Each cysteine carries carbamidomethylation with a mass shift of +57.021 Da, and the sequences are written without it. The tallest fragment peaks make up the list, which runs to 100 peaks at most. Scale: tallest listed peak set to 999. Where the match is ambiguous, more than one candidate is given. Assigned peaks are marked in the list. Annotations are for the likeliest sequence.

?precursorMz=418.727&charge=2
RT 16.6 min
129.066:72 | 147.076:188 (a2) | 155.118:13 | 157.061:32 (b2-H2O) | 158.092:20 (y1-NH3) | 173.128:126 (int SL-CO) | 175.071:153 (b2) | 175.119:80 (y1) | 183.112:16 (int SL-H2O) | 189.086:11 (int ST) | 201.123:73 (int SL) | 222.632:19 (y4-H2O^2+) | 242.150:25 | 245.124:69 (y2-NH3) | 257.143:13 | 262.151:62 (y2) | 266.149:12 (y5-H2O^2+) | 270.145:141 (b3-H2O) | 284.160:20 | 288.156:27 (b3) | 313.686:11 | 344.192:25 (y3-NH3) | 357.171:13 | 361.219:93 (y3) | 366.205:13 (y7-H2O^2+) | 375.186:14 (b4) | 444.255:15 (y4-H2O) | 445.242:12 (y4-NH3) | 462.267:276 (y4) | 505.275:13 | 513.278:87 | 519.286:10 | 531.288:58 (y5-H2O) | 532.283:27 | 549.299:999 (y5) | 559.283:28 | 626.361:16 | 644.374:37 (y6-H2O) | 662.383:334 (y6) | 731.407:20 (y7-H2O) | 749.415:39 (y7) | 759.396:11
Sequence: SSLSTVSR
Confidence: firm, 99%
Other possibilities: none close
Chemical formula: C33H61N11O14; Theoretical neutral mass: 835.4399 Da; Share of listed intensity explained: 89%; Bond coverage: 7 of 7; Stretches of unproven order: none

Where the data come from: Sample details: run type: standard. Ions fragmented via HCD. No biological sample was used; the peptides were synthesised.